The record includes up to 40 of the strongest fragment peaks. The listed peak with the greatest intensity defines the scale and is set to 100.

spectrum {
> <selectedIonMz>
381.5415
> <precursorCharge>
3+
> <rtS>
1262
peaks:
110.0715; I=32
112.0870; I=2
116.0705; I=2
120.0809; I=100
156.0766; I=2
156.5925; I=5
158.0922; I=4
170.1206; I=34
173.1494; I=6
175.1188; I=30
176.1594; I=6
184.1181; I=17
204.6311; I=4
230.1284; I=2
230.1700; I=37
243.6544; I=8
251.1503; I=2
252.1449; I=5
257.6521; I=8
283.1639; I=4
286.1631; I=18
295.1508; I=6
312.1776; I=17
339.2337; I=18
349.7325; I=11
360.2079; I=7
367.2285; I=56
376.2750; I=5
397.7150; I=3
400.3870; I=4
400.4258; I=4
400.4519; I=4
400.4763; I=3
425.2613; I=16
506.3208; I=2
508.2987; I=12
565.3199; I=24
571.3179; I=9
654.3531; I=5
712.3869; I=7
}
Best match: (+229.16)-HFGM(+15.99)LHR
Match confidence: very strong
Elemental formula: C48[13C]4H80N15[15N]O11S
Share of listed intensity explained: 79%
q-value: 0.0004
Source protein: Hsp90 co-chaperone Cdc37 (Cdc37, Q63692)
Position in protein: 162-168
Protein's organism: Rattus norvegicus
Peak identities: 120.0809 Imm-F; 367.2285 b1; 230.1700 whole tag; 110.0715 Imm-H; 175.1188 y1; 565.3199 y5-CH4SO; 339.2337 a1; 286.1631 b3^2+; 184.1181 b1^2+; 312.1776 y2; 425.2613 y3; 508.2987 y4-CH4SO; 571.3179 b3; 257.6521 b2^2+; 360.2079 prec-CH4SO^3+; 712.3869 y6-CH4SO; 295.1508 y2-NH3; 156.5925 y2^2+; 654.3531 b4-CH4SO; 158.0922 y1-NH3; 112.0870 Imm-R-NH3; 251.1503 LH internal

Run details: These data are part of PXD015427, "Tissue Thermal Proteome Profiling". The specimen is from Rattus norvegicus. Protease: trypsin. Precursors were fragmented using HCD; instrument: Q Exactive.